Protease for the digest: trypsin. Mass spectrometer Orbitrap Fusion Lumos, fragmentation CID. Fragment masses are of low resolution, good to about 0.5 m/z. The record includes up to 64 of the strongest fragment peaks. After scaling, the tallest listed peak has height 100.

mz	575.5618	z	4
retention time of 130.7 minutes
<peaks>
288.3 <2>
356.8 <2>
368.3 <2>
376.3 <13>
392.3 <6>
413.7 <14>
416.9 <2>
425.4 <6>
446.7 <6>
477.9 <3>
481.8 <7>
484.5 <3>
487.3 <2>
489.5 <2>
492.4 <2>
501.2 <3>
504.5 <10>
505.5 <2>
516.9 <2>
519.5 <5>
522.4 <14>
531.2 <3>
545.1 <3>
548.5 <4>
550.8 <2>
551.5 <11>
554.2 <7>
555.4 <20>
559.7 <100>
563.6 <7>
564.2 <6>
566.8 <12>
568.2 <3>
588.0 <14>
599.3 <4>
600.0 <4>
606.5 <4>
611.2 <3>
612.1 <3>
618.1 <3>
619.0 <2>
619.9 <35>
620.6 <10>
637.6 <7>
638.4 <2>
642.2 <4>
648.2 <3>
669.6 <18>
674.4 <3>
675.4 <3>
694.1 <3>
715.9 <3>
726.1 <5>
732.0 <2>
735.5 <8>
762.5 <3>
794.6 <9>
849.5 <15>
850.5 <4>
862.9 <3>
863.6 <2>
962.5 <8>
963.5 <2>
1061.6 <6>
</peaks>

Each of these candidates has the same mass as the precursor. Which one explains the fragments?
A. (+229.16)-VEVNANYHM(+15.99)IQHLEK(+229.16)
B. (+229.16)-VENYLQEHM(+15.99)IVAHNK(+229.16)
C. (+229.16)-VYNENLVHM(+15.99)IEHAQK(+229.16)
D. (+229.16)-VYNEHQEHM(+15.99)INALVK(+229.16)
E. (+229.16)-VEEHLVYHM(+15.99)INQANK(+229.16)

Option C. The counts of b and y ions that match are 8 for A, 7 for B, 25 for C, 10 for D and 6 for E.

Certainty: 99%
Fragment assignments: [(376.3, "y1"), (413.7, "y8 3+"), (487.3, "y2-NH3"), (492.4, "b2"), (504.5, "y2"), (505.5, "y2 isotope"), (522.4, "b7-H2O 2+ or y11 3+"), (551.5, "y7 2+"), (559.7, "y12-H2O 3+ or y12-NH3 3+"), (606.5, "b3"), (619.9, "y8 2+"), (669.6, "y9 2+"), (726.1, "y10 2+"), (735.5, "b4"), (794.6, "b11 2+"), (849.5, "b5"), (850.5, "b5 isotope"), (962.5, "b6 or b14 2+"), (1061.6, "b7")]